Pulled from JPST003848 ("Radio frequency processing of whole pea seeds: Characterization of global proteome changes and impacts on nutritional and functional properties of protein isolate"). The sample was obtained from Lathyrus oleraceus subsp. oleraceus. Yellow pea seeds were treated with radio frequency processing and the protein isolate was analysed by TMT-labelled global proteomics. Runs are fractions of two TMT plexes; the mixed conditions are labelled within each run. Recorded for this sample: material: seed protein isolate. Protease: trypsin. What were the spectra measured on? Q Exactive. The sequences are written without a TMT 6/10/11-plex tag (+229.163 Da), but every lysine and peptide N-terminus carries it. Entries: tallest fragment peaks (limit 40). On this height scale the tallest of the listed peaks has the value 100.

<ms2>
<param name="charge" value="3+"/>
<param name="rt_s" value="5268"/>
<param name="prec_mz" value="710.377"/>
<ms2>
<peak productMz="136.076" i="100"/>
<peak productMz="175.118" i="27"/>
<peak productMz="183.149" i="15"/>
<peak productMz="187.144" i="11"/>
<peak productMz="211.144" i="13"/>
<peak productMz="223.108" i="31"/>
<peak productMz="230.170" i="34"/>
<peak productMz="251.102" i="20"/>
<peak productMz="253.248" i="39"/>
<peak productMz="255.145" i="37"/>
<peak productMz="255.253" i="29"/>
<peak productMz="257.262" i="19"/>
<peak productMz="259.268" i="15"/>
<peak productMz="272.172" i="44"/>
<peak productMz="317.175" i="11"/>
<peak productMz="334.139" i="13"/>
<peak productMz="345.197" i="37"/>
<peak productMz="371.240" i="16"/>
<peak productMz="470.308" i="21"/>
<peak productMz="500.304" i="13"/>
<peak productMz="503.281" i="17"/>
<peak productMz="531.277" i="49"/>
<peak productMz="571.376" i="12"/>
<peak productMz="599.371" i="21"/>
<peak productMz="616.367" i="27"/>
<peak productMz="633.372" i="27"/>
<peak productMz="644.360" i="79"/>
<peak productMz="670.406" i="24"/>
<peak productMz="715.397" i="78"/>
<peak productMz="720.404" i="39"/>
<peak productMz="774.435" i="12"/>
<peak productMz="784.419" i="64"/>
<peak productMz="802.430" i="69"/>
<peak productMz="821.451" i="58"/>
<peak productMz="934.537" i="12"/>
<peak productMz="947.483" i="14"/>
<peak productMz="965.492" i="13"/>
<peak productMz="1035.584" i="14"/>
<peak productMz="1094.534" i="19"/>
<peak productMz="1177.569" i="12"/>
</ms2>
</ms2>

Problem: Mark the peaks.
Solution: 136.076 (Imm-Y), 175.118 (y1), 223.108 (internal-SY-CO), 230.170 (intact tag), 251.102 (internal-SY), 255.145 (y2-NH3), 272.172 (y2), 345.197 (b1), 371.240 (y3), 470.308 (y4), 503.281 (a2), 531.277 (b2), 616.367 (a3), 633.372 (y5), 644.360 (b3), 715.397 (b4), 720.404 (y6), 774.435 (a5), 784.419 (b5-H2O), 802.430 (b5), 821.451 (y7), 934.537 (y8), 947.483 (b6-H2O), 965.492 (b6), 1035.584 (y9), 1094.534 (b7), 1177.569 (b8-H2O)

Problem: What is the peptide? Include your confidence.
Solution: DWLASYETLTSYVVPR
Posterior probability: 99%